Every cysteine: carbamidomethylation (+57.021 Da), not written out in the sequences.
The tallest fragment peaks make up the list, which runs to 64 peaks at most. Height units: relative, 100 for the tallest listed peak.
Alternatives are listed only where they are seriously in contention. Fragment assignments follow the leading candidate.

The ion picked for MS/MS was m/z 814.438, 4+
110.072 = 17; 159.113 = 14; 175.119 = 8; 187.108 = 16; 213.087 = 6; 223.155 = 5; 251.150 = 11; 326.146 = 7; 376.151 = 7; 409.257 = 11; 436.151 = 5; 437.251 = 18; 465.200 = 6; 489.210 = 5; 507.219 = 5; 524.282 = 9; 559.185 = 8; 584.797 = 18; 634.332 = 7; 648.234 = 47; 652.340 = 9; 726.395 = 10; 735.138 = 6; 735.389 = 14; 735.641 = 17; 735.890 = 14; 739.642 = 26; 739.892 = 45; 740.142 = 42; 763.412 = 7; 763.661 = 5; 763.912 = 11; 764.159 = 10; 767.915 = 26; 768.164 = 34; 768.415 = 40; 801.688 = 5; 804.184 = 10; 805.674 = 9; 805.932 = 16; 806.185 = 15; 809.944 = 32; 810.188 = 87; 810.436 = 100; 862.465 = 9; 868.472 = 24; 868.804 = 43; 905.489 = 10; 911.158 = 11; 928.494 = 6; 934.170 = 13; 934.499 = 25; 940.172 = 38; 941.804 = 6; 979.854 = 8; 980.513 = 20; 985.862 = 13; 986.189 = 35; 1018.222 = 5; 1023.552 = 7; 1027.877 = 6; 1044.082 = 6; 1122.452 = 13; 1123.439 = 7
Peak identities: {"y1 +R": 175.119, "y6": 726.395, "y10^2": 584.797, "y23^3": 868.472, "y24^3 +Q": 911.158, "y25^3 +S": 940.172, "y26^3 +H": 985.862, "y26^4": 739.642, "y27^3 +L": 1023.552, "y27^4": 767.915, "b2 +SV": 187.108, "b4 +LH": 437.251, "b5 +S": 524.282, "b6 +Q": 652.340, "b19^2": 1044.082, "b6-H2O": 634.332, "a2": 159.113, "a4": 409.257, "parent-H2O^4": 809.944, "parent-NH3^4": 810.188, "imm H": 110.072, "y26^4 isotope": 739.892, "y26^4 2nd isotope": 740.142, "y27^4 isotope": 768.164, "y27^4 2nd isotope": 768.415, "parent-NH3^4 isotope": 810.436, "y23^3 isotope": 868.804, "y26^3 isotope": 986.189}
Peptide: SVLHSQPIVSIRVWGVGRDNGRDFAYVAR
How sure: 0.90
Could also be: none found
Chemical formula: C145H228N46O40; Monoisotopic mass: 3253.7221 Da; Share of listed intensity explained: 66%; From protein: Amyloid beta precursor protein binding family B member 2 (APBB2, Q92870); Order taken from the database: S1-V2, P7-D19, N20-D23, F24-A28

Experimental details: The sample is from Homo sapiens. The peptides come from proteins digested with trypsin. These are HCD spectra.